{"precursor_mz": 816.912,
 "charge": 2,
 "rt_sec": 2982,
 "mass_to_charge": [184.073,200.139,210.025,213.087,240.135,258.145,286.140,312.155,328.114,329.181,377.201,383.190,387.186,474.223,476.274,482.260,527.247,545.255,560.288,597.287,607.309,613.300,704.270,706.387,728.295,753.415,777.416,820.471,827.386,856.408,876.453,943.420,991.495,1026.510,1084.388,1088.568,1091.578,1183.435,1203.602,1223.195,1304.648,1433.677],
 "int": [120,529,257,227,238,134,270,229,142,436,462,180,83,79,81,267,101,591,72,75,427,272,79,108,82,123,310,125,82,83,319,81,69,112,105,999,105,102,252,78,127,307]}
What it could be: {"AKETDPDVAVMVTEK": "99%"}
PTMs: none | Intensity explained: 75% | Measured neutral mass: 1631.809 Da | Order not fixed by the main ion series: A1-K2, D7-V8, T13-K15
Fragment assignments: y3 +TEK (377.20), y4 +V (476.27), y5 +M (607.31), y6 +V (706.39), y7 +A (777.42), y9 +DV (991.50), y10 +P (1088.57), y11 +D (1203.60), y12 +T (1304.65), y13 +E (1433.68), b2 +AK (200.14), b3 +E (329.18), b5 +TD (545.26), b8 +PDV (856.41), b10 +AV (1026.51), y2-H2O (258.15), b3-NH3 (312.16), b5-H2O (527.25), DP internal (213.09), DVA internal (286.14), DPD internal (328.11), PDVA internal (383.19), PDVAV internal (482.26), PDVAVM internal (613.30)

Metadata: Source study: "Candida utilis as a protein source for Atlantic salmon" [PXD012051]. Source species: Salmo salar. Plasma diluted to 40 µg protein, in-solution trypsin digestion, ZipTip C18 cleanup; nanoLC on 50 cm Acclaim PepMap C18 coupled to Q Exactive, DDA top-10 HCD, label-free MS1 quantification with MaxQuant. The sample: material: blood plasma. Proteolytic enzyme: trypsin. These spectra were measured on Q Exactive.